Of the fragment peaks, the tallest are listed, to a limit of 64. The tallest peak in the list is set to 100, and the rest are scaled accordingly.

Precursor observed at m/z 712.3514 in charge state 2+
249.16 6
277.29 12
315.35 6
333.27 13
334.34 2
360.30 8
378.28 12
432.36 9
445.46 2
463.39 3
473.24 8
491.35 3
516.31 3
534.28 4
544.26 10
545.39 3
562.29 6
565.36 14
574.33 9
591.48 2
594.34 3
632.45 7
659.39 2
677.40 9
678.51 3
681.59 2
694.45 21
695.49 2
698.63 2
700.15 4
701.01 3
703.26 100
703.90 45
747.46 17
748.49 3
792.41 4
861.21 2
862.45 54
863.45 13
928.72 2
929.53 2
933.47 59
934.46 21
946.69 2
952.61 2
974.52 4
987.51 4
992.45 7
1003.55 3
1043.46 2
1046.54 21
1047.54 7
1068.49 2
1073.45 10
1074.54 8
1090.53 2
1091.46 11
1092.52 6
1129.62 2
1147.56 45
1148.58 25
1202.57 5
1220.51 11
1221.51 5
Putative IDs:
1) FETLADDSLVEGK (prob. 99%)
Modifications: none; Calculated monoisotopic mass: 1422.6878 Da; Error: +0.3 ppm; Matched intensity: 83%; Cleavages seen: 9 of 12; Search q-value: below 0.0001; Residues whose order the peaks leave open: F1-E2, S8-L9, G12-K13
Peak labels:
249.16	a2
277.29	b2
315.35	y3-H2O
333.27	y3
360.30	b3-H2O
378.28	b3
432.36	y4
463.39	a4
473.24	b4-H2O
491.35	b4
534.28	a5
544.26	b5-H2O
562.29	b5
565.36	y11-H2O²⁺
574.33	y11²⁺
632.45	y6
659.39	b6-H2O
677.40	b6
678.51	b6+i
703.26	p-H2O²⁺
747.46	y7
748.49	y7+i
792.41	b7
862.45	y8
863.45	y8+i
933.47	y9
934.46	y9+i
974.52	b9-H2O
992.45	b9
1046.54	y10
1047.54	y10+i
1073.45	b10-H2O
1074.54	b10-H2O+i
1091.46	b10
1092.52	b10+i
1129.62	y11-H2O
1147.56	y11
1148.58	y11+i
1202.57	b11-H2O
1220.51	b11
1221.51	b11+i

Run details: The study's record names Bathymodiolus thermophilus and Bathymodiolus azoricus. Sample details: material: gill tissue. Protein cleavage by trypsin. Fragments were measured at unit resolution, so match them within 0.5 m/z.